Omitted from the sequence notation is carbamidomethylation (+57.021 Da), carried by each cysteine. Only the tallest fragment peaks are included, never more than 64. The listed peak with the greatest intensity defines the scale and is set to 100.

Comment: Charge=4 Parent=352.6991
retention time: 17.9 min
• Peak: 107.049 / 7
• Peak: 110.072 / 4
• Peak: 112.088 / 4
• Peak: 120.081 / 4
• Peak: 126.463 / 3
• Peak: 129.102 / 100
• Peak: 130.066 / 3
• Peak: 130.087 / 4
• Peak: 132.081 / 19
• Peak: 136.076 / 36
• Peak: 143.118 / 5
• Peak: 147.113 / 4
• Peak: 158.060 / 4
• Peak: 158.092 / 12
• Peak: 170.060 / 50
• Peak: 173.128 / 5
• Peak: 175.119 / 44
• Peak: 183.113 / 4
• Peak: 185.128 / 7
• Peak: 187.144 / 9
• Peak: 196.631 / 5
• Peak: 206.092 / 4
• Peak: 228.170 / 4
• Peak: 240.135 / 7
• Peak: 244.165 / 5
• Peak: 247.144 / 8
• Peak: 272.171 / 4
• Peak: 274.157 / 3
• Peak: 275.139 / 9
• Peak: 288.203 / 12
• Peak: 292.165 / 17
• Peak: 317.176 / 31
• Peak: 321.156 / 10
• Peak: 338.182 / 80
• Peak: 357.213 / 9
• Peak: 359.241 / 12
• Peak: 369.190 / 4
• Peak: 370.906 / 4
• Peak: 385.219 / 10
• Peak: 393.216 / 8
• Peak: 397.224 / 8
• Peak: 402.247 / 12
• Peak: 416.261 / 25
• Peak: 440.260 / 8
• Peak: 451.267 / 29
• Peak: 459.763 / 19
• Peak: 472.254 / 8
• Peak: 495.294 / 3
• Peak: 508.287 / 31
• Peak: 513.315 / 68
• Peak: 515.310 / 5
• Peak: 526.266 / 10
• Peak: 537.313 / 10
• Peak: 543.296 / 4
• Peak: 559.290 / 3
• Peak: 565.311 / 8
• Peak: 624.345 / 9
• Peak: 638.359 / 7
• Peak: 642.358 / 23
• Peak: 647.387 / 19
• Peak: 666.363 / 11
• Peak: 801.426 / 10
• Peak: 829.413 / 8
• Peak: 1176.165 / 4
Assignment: KYTPDRPVLYR (prob. 0.99)
Modifications: none
Calculated mass: 1406.7670 Da
Precursor error: +0.2 ppm
Share of listed intensity explained: 39%
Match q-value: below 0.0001
Source protein: Glycosyl transferase family 1 domain-containing protein (SMACR_05699, A0A8S8ZNX9)
Position in protein: 523-533
Measured neutral mass: 1406.767 Da
Peak identities:
175.119 → y1
338.182 → y2
451.267 → y3
647.387 → y5
402.247 → y6++
459.763 → y7++
508.287 → y8++
292.165 → b2
393.216 → b3
158.092 → y1-NH3
321.156 → y2-NH3
274.157 → b2-H2O
275.139 → b2-NH3
472.254 → b4-H2O
369.190 → internal-PDR
565.311 → internal-PDRPV
112.088 → immonium R-NH3
136.076 → immonium Y

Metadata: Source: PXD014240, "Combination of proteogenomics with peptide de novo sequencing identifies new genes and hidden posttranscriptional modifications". Species of origin: Sordaria macrospora. Experimental condition: strain: R19027 (wild type); genotype: wild type; genome: PRJNA391581; material: mycelium; time: 7 days; medium: BMM liquid medium; method: trypsin digestion, pH 8. The peptides result from digestion with trypsin.